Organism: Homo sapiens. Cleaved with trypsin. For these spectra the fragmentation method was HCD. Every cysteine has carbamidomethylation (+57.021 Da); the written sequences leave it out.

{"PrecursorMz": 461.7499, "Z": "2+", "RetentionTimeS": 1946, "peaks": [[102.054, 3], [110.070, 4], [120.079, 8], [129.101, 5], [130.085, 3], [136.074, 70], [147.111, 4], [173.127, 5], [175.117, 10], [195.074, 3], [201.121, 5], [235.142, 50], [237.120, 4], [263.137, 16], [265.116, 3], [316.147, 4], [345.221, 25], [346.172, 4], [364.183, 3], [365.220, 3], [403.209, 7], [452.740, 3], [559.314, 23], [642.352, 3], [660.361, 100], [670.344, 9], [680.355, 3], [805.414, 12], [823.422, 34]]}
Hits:
* VYTVDLGR - fair
Peak identities:
y6: 660.361
immonium Y: 136.074
a2: 235.142
y7: 823.422
y3: 345.221
y5: 559.314
b2: 263.137
y7-H2O: 805.414
y1: 175.117
y7-H2O++: 403.209
int TV-CO: 173.127
int TV: 201.121
b3-H2O: 346.172
int TVD: 316.147
int YT-CO: 237.120
b3: 364.183
precursor-H2O++: 452.740
int YT: 265.116
y6-H2O: 642.352